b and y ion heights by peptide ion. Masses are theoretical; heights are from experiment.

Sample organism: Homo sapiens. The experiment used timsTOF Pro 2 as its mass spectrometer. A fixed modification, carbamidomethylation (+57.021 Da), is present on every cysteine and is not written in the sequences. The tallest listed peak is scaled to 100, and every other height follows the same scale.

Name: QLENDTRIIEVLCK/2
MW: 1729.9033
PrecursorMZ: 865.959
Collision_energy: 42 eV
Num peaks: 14
242.150 59 b2
307.143 70 y2
371.193 43 b3
420.228 71 y3
519.296 69 y4
761.423 55 y6
857.411 62 b7
1083.579 67 b9
1131.655 63 y9
1212.622 77 b10
1246.682 61 y10
1311.690 100 b11
1424.774 37 b12
1584.805 48 b13

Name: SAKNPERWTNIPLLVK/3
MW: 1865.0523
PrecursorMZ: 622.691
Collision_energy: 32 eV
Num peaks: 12
287.171 40 b3
401.214 40 b4
569.402 28 y5
592.794 67 b10^2+
627.310 23 b6
649.336 42 b11^2+
697.862 60 b12^2+
733.430 100 y12^2+
790.451 47 y13^2+
796.529 13 y7
810.946 42 b14^2+
854.499 47 y14^2+

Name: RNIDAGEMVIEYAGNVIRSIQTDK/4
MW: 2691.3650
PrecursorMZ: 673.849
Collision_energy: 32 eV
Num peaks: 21
491.246 45 y4
493.740 21 b9^2+
570.299 53 b5
614.803 27 b11^2+
615.844 34 y11^2+
627.321 32 b6
651.362 43 y12^2+
731.853 37 b13^2+
732.894 44 y13^2+
756.363 68 b7
797.415 39 y14^2+
853.957 100 y15^2+
887.404 45 b8
903.491 54 y16^2+
969.012 50 y17^2+
986.472 61 b9
1033.533 20 y18^2+
1099.556 28 b10
1228.599 50 b11
1301.717 36 y12
1464.781 32 y13

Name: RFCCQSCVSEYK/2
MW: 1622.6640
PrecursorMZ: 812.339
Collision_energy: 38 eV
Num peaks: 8
310.176 99 y2
624.238 100 b4
752.297 47 b5
785.350 54 y6
839.329 62 b6
1098.428 37 b8
1185.460 35 b9
1314.502 73 b10

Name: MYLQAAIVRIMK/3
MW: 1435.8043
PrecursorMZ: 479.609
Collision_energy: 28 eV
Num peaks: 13
380.249 87 y6^2+
451.286 50 y8^2+
515.315 91 y9^2+
547.338 57 y4
571.858 66 y10^2+
607.291 35 b5
646.407 100 y5
653.389 45 y11^2+
759.491 74 y6
830.528 59 y7
901.565 40 y8
1029.624 29 y9
1159.666 38 b10

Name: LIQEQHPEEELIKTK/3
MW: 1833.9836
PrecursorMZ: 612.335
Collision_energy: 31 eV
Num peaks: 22
227.175 14 b2
355.234 18 b3
376.255 20 y3
484.277 4 b4
489.340 10 y4
543.806 29 y9^2+
602.424 11 y5
612.335 23 b5
617.291 16 b10^2+
676.364 12 y11^2+
731.466 8 y6
740.886 16 y12^2+
749.394 8 b6
794.422 8 b13^2+
804.915 100 y13^2+
860.509 10 y7
861.457 11 y14^2+
975.489 11 b8
989.551 9 y8
1086.604 19 y9
1233.575 12 b10
1346.659 16 b11

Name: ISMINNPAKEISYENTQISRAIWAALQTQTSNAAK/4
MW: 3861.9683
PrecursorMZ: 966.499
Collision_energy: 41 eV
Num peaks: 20
474.741 51 y9^2+
559.291 38 b5
566.801 54 y11^2+
591.310 34 y6
719.368 32 y7
820.416 42 y8
852.917 74 b15^2+
948.474 61 y9
965.529 38 y18^2+
967.470 100 b17^2+
969.519 41 b9
1061.559 5 y10
1067.528 34 b19^2+
1098.561 34 b10
1132.596 29 y11
1145.578 4 b20^2+
1201.625 31 y22^2+
1203.633 26 y12
1389.712 68 y13
1447.736 4 y26^2+

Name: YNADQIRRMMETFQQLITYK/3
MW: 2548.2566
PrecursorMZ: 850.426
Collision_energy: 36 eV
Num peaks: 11
310.176 100 y2
411.224 77 y3
464.178 70 b4
574.785 89 b9^2+
892.914 72 b14^2+
956.943 83 b15^2+
1013.485 66 b16^2+
1043.550 63 y16^2+
1070.027 58 b17^2+
1101.064 54 y17^2+
1120.551 91 b18^2+